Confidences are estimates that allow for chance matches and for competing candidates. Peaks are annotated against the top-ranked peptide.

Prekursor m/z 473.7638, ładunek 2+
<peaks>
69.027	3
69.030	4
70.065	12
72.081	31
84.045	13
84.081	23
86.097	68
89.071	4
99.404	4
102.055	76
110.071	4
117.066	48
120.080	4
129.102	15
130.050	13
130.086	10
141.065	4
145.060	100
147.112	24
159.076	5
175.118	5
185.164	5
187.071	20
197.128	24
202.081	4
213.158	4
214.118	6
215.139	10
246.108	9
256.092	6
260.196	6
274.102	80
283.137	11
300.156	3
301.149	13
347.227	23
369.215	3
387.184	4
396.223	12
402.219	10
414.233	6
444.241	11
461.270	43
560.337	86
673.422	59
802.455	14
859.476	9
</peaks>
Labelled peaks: 147.112 (y1 +K), 260.196 (y2 +I), 347.227 (y3 +S), 461.270 (y4 +N), 560.337 (y5 +V), 673.422 (y6 +I), 145.060 (b2 +SG), 274.102 (b3 +E), 387.184 (b4 +I), 129.102 (y1-H2O), 130.086 (y1-NH3), 444.241 (y4-NH3), 256.092 (b3-H2O), 117.066 (a2), 246.108 (a3), 159.076 (internal-GE-CO), 185.164 (internal-IV-CO), 187.071 (internal-GE), 202.081 (internal-NS), 213.158 (internal-IV), 214.118 (internal-VN), 283.137 (internal-VNS-H2O), 300.156 (internal-GEI), 301.149 (internal-VNS), 414.233 (internal-IVNS), 72.081 (imm(V)), 84.045 (imm(E-H2O)), 84.081 (imm(K-NH3)), 86.097 (imm(L/I)), 102.055 (imm(E))
Candidate sequences: {"SGEIVNSIK": 0.99}
Chemical formula: C40H71N11O15; Intensity explained: 85%; Precursor neutral mass: 945.513 Da

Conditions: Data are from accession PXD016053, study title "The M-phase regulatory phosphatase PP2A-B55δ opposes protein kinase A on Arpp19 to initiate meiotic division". The sample was obtained from Xenopus laevis. The proteins were cleaved with trypsin. Data acquired on Q Exactive Plus.